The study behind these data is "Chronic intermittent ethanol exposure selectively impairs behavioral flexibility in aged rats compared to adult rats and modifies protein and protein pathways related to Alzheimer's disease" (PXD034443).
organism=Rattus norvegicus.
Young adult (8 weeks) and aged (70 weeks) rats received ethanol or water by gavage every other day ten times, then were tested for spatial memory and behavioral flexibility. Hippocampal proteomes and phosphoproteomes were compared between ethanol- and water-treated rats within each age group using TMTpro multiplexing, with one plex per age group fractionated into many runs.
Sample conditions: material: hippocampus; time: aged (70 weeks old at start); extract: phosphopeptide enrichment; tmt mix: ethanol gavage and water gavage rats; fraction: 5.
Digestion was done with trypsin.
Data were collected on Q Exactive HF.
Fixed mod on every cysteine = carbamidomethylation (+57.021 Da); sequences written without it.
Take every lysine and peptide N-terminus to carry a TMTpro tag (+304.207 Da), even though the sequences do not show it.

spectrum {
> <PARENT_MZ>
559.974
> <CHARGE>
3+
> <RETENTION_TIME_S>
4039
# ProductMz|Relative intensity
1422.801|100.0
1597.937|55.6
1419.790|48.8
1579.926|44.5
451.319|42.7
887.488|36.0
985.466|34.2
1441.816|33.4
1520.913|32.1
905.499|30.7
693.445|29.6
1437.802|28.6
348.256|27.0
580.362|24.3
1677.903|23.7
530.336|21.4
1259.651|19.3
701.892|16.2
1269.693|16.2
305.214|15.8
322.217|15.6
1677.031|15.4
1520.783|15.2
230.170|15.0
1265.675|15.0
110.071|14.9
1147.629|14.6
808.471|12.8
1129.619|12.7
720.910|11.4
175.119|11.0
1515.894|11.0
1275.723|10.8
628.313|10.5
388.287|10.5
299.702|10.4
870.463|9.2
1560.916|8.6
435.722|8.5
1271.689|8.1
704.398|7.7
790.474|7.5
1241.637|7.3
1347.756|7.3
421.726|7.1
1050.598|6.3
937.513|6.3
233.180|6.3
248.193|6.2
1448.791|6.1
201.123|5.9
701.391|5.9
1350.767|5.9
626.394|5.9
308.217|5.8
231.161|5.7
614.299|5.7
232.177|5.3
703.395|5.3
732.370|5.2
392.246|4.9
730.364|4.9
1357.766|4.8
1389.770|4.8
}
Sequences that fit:
#1 RS[+79.9663]LEDLEK, probability 0.99
Modifications: phosphorylation on S2
Elemental formula: C57[13C]14H123N14[15N]4O25P
Share of listed intensity explained: 29%
Neutral mass: 1676.900 Da
Stretches of unproven order: none
Peaks accounted for:
451.319 → y1
887.488 → b5-H3PO4
985.466 → b5
693.445 → y3
580.362 → y2
1677.903 → parent
530.336 → b2-H3PO4
305.214 → tag ion
322.217 → b3-H3PO4 2+
808.471 → y4
1129.619 → b7-H3PO4
628.313 → b2
435.722 → b4 2+
1050.598 → y6
937.513 → y5
231.161 → b1 2+
614.299 → b7 2+